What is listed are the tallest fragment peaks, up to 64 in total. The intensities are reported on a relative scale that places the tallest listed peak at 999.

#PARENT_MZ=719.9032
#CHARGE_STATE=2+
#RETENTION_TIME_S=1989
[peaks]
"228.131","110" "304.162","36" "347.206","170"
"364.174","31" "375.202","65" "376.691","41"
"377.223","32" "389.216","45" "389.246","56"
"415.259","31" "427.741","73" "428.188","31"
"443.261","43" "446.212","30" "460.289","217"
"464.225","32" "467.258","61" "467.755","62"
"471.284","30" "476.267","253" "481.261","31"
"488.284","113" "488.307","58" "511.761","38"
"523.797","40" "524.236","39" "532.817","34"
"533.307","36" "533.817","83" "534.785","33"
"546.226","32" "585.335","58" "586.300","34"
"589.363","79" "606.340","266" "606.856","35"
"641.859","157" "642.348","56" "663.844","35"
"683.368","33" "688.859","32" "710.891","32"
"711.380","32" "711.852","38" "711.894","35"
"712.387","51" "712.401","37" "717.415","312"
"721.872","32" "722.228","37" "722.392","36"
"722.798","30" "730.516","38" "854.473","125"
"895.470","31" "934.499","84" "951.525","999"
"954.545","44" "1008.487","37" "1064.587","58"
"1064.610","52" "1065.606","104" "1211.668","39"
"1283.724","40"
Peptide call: GVAFLPHQTVTIR
Probability: 0.99
Molecular formula: C66H107N19O17 | Precursor error: -12.1 ppm | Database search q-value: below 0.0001
Fragment matches: {"y3": 389.25, "y4": 488.31, "y5": 589.36, "y6": 717.42, "y7": 854.47, "y7^2+": 427.74, "y8": 951.53, "y8^2+": 476.27, "y9": 1064.61, "y9^2+": 532.82, "y10": 1211.67, "y10^2+": 606.34, "y11^2+": 641.86, "b3": 228.13, "b4": 375.20, "b5": 488.28, "b6": 585.34, "b7": 722.39, "y4-NH3": 471.28, "y8-NH3": 934.50, "y8-H2O^2+": 467.26, "y8-NH3^2+": 467.76, "y9-H2O^2+": 523.80, "a4": 347.21, "a5": 460.29, "precursor-H2O^2+": 710.89, "precursor-NH3^2+": 711.38}

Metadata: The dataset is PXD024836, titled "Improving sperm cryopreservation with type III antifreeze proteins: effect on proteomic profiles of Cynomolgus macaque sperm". Cleaved with trypsin. Mass spectrometer used: timsTOF Pro.